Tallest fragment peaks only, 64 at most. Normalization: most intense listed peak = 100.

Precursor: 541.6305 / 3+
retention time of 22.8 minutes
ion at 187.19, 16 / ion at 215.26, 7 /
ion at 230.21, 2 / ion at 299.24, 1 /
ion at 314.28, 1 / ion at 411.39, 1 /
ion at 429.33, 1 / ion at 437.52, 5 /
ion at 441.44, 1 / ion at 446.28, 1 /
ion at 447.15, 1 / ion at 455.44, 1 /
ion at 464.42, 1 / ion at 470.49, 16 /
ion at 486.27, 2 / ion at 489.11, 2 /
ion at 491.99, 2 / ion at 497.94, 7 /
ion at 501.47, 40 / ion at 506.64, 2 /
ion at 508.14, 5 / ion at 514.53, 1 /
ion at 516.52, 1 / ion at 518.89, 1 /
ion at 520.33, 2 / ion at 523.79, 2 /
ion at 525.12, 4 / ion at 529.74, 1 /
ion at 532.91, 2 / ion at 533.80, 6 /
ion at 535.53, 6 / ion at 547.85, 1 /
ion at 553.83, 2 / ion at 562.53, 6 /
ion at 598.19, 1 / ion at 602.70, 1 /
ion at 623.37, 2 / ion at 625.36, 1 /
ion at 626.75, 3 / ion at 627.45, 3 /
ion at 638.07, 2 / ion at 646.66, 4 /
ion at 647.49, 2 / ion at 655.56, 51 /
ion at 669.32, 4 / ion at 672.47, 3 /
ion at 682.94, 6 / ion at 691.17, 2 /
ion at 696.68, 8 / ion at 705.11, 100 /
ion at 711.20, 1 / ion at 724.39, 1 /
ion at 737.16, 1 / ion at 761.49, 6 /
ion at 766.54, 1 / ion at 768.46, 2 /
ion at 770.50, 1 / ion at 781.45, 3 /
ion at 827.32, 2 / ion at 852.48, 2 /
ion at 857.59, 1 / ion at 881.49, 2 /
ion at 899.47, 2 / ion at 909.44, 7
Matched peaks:
  672.47 y5
  497.94 y8++
  562.53 y9++
  626.75 y10++
  655.56 y11++
  705.11 y12++
  470.49 y12+++
  761.49 y13++
  215.26 b2
  187.19 a2
Candidates, best first: {"TLVGEEHGKPFRPR": "near certain, 99%"}
Modifications: none
Chemical formula: C72H115N23O20
Share of listed intensity explained: 57%
Bonds covered: 7 of 13
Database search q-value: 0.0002
Neutral mass: 1621.870 Da
Order not fixed by the main ion series: H7-K9, P10-R14

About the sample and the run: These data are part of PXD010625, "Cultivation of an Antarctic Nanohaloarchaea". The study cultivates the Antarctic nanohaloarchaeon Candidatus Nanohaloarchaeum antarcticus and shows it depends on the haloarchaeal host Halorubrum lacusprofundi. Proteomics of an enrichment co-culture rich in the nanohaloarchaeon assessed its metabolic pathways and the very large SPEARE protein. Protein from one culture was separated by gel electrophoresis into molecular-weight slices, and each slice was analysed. Cell pellet bead-beaten in RIPA buffer; proteins separated on 3-8% Tris-acetate gel, silver-stained, sliced by size range, reduced, alkylated, trypsin-digested in gel; nanoLC-MS/MS on Orbitrap Fusion Lumos. Recorded for this sample: run type: fraction series; organism: Candidatus Nanohaloarchaeum antarcticus with Halorubrum lacusprofundi (enrichment co-culture); material: cells (whole cell protein extract); extract: SDS-PAGE gel slice, in-gel trypsin digest; fraction: gel slice 95-175 kDa. The protease used was trypsin. Instrument: Orbitrap Fusion Lumos. The fragment scans are low resolution (about ±0.5 m/z).